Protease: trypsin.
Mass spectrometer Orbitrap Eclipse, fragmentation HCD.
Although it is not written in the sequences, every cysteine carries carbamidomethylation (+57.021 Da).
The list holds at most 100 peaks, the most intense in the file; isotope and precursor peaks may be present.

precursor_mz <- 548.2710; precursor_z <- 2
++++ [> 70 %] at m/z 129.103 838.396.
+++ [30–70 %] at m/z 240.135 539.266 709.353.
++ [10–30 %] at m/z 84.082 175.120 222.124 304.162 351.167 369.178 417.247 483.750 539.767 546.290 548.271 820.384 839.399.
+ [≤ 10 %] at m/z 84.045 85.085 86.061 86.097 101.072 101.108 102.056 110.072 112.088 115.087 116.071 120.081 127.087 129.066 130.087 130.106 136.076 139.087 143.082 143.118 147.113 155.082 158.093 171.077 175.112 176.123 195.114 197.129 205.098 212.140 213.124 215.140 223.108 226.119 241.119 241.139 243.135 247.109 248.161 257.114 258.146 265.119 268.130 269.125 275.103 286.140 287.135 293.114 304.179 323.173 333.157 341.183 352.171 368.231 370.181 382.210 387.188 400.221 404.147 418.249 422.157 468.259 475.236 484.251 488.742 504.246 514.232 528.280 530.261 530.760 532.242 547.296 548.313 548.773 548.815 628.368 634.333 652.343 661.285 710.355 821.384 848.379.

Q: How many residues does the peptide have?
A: 8 residues.

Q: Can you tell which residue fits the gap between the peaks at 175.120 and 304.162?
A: Spacing 129.042 -> glutamate (E), residue mass 129.043.

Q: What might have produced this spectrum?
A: EKEYEIER
Confidence in the match: very high, 99%
Could also be: none close

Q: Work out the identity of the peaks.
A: 838.396 y6, 709.353 y5, 240.135 b2-H2O, 539.266 precursor-H2O^2, 84.082 immonium K-NH3, 175.120 y1, 546.290 y4, 417.247 y3, 839.399 y6 iso1, 369.178 b3-H2O, 539.767 precursor-H2O^2 iso1, 483.750 y7^2, 548.271 precursor^2, 820.384 y6-H2O, 304.162 y2, 387.188 b3, 710.355 y5 iso1, 86.097 immonium L/I, 102.056 a1, 84.045 immonium E-H2O, 258.146 b2, 532.242 b4-H2O, 528.280 y4-H2O, 136.076 immonium Y, 287.135 y2-NH3, 484.251 y7^2 iso1, 293.114 int(EY), 548.773 precursor^2 iso1, 475.236 y7-NH3^2, 241.119 b2-NH3, 422.157 int(EYE), 547.296 y4 iso1, 821.384 y6-H2O iso1, 265.119 int(EY-CO), 158.093 y1-NH3, 243.135 int(EI), 404.147 int(EYE-H2O), 112.088 immonium R-NH3, 400.221 y3-NH3, 661.285 b5-H2O, 241.139 b2-H2O iso1, 418.249 y3 iso1, 215.140 int(EI-CO), 85.085 immonium K-NH3 iso1, 275.103 int(EY-H2O), 370.181 b3-H2O iso1, 101.108 immonium K, 176.123 y1 iso1

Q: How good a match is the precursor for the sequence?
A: The error is +2.8 ppm, given a calculated m/z of 548.2695.

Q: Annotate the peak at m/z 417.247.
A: m/z 417.247, ion y3, the last 3 residues (IER), charge 1+.